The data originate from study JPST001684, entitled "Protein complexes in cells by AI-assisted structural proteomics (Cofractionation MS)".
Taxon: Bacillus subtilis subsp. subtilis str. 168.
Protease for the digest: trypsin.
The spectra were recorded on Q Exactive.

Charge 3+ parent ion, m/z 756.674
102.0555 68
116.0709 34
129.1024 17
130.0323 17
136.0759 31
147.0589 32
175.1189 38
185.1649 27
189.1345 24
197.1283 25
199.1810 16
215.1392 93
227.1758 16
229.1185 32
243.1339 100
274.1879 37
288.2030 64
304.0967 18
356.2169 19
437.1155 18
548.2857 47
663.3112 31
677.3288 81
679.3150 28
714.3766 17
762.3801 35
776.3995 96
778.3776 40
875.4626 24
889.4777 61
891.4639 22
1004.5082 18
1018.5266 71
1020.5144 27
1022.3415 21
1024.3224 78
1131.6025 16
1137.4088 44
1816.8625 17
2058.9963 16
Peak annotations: 175.1189 y1, 274.1879 y2, 548.2857 y4, 677.3288 y5, 776.3995 y6, 889.4777 y7, 1018.5266 y8, 1131.6025 y9, 437.1155 b3, 1024.3224 b8, 1137.4088 b9, 147.0589 a1, 199.1810 int(LL-CO), 215.1392 int(EL-CO), 227.1758 int(LL), 229.1185 int(VE), 243.1339 int(EL), 356.2169 int(ELL), 102.0555 Imm-E
Possible peptides:
  C[+71.0371]DM[+15.9949]VDDEELLELVEME[+14.0157]VR (confidence 35%)
  anything else (confidence 65%)
Neutral mass: 2267.000 Da